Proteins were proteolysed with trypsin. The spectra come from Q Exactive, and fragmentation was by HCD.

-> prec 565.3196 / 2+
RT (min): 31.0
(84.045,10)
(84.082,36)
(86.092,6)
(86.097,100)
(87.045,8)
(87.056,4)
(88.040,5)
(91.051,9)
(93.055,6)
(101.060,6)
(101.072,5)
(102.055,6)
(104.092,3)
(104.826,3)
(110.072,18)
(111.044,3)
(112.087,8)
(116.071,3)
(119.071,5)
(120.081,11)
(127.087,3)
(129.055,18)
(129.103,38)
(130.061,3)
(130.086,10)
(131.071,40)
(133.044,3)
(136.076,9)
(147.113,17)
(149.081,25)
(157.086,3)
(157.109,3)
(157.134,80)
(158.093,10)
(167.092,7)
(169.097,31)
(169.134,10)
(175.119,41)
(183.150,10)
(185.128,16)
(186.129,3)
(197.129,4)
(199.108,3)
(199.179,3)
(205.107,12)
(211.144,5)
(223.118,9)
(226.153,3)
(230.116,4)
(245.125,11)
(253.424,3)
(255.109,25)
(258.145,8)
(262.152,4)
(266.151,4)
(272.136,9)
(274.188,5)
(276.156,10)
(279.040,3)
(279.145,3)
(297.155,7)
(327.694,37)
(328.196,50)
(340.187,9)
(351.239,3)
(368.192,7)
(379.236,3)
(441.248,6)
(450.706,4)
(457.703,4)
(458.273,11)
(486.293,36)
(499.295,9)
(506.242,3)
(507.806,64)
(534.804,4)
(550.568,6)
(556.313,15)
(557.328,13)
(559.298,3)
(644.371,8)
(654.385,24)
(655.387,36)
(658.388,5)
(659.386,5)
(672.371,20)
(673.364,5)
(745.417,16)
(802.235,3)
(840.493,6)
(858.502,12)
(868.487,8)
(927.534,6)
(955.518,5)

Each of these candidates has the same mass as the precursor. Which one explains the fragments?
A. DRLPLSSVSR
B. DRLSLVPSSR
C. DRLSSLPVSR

DRLSSLPVSR, listed as C.

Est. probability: 0.99
Fragment ions: 86.097 (imm. L/I), 88.040 (a1), 112.087 (imm. R-NH3), 157.109 (y1-H2O), 158.093 (y1-NH3), 175.119 (y1), 245.125 (y2-NH3), 255.109 (b2-NH3), 262.152 (y2), 272.136 (b2), 368.192 (b3-NH3), 441.248 (y4-NH3), 458.273 (y4), 499.295 (y9-NH3(2+)), 507.806 (y9(2+)), 556.313 (prec-H2O(2+)), 644.371 (a6), 658.388 (y6), 672.371 (b6), 745.417 (y7), 840.493 (y8-H2O), 858.502 (y8), 868.487 (b8), 955.518 (b9)